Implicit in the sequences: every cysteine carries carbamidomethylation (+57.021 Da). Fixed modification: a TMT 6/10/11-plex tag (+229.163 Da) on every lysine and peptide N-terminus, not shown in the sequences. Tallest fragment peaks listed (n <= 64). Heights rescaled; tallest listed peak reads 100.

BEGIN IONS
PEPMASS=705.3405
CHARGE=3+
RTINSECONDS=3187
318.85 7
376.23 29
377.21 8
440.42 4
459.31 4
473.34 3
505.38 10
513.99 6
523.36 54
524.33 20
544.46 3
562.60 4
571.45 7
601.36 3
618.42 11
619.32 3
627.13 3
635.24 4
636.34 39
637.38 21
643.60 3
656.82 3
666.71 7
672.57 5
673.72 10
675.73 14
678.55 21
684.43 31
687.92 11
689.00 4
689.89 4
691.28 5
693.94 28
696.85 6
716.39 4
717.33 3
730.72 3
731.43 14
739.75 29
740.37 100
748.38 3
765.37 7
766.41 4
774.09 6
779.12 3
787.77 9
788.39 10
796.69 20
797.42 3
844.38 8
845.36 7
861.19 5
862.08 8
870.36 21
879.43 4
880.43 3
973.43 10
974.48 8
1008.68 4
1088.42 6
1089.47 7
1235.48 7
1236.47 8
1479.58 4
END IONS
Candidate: LEEDQEDM[Oxidation]NELM[Oxidation]K
Certainty: 99%
Other candidates: none
Chemical formula: C81[13C]8H146N18[15N]2O34S2 | Precursor mass error: +1.7 ppm | Intensity explained: 47% | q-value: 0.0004 | Protein: Unconventional myosin-XVIIIa (MYO18A, Q92614) | Protein positions: 1748-1760 | Organism: Homo sapiens | Order not shown by the fragments: L1-E3
Identified fragments: {"y3^2": 318.85, "y1": 376.23, "y1 13C": 377.21, "y2": 523.36, "y2 13C": 524.33, "y7^2": 571.45, "b3": 601.36, "b8^2 or y3-H2O": 618.42, "y3": 636.34, "y3 13C": 637.38, "b9^2": 675.73, "b4": 716.39, "b10^2": 739.75, "y4": 765.37, "y4 13C": 766.41, "b11-H2O^2 or b11-NH3^2": 787.77, "b11^2": 796.69, "b5": 844.38, "b12^2": 870.36, "y5": 879.43, "b6": 973.43, "b7": 1088.42, "b8": 1235.48}

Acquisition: The specimen is from Homo sapiens. Recorded for this sample: run type: fraction series; strain: Jurkat; material: cells; health: T-cell acute lymphoblastic leukemia cell line; time: 4 hours; tmt channels: vehicle (DMSO) x3, ALV1 1 µM, ALV2 1 µM; fraction: 2. Proteolysis: trypsin. The instrument in this experiment was Orbitrap Fusion Lumos; ions were fragmented by CID. Low-resolution MS/MS; allow 0.5 m/z on fragment masses.